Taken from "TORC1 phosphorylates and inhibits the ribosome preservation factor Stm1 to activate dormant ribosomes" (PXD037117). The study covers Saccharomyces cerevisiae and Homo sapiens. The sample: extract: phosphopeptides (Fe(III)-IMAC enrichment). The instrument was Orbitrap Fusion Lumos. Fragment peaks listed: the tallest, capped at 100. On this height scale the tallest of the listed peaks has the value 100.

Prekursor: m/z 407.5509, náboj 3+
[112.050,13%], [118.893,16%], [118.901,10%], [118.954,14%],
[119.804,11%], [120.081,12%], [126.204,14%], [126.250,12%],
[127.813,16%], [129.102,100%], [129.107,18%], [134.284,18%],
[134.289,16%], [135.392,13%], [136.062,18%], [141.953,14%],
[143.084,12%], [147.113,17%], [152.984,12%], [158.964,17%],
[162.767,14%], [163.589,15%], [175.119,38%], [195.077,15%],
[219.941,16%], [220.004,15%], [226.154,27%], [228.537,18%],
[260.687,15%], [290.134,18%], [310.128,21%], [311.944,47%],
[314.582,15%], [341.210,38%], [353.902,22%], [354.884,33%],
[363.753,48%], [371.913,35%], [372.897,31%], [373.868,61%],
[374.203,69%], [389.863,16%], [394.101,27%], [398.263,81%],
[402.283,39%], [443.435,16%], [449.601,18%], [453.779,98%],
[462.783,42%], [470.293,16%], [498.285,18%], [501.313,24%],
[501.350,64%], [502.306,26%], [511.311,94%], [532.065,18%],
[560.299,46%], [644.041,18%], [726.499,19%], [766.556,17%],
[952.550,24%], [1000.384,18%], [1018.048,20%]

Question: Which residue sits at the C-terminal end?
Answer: R = arginine.

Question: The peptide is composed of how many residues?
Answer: 10 amino acid residues.

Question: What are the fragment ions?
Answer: 175.119 y1, 363.753 y6^2+, 373.868 y9^3+, 374.203 y9^3+ 13C, 394.101 internal PES[+79.9663], 398.263 y7-98^2+, 402.283 y3, 462.783 y8-98^2+, 501.350 y4, 511.311 y9-98^2+, 560.299 y9^2+, 726.499 y6

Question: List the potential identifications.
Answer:
- TPES[+79.9663]PKVVKR (secure, 99%)